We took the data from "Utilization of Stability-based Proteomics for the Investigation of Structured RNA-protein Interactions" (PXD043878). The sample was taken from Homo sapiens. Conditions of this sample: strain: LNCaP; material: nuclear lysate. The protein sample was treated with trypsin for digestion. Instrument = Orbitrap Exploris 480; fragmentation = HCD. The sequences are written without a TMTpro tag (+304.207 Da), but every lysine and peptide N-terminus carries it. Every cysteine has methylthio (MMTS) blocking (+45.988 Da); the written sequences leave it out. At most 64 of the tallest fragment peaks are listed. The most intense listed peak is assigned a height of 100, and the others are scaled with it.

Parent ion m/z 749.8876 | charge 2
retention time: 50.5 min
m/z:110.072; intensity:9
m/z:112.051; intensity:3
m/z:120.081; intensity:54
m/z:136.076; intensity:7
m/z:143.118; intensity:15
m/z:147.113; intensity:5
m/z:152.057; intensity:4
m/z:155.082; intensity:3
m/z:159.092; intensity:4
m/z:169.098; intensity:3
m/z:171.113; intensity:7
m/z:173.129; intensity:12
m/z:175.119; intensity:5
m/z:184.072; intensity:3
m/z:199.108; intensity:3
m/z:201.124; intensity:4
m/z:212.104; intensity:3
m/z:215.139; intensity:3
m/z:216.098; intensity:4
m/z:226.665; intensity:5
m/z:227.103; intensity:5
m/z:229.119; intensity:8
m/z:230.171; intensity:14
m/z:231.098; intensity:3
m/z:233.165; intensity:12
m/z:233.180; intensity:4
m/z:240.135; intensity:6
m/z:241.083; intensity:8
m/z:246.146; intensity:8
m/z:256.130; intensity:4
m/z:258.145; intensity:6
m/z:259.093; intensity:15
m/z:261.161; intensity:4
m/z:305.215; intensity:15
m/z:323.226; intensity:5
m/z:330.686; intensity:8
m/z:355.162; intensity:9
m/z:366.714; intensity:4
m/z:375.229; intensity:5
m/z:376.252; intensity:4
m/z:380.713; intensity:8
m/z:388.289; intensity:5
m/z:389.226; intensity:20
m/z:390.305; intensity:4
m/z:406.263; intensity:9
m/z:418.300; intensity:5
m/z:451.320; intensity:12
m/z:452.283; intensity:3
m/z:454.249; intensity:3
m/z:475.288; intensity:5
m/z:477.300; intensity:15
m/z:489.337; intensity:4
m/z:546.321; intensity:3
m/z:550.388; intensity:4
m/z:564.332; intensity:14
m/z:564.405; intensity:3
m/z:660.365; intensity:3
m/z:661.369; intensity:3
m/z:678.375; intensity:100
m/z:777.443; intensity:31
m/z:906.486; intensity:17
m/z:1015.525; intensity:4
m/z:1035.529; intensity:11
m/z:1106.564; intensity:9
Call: TASNVEEAFIN
Probability: 0.99
Chemical formula: C59[13C]7H104N14[15N]2O23 | Calculated monoisotopic mass: 1497.7636 Da | Matched intensity: 57% | Backbone bonds with an ion: 9 of 10 | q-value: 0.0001 | Organism: Homo sapiens | Peptide ends: one end was not made by the enzyme
Marked peaks: 120.081: imm F, 229.119: y2-NH3, 231.098: int. EE-CO, 233.165: int. FI-CO, 241.083: int. EE-H2O, 246.146: y2, 259.093: int. EE, 261.161: int. FI, 305.215: whole tag, 406.263: b1, 477.300: b2, 546.321: b3-H2O, 564.332: b3, 660.365: b4-H2O, 678.375: b4, 777.443: b5, 906.486: b6, 1035.529: b7, 1106.564: b8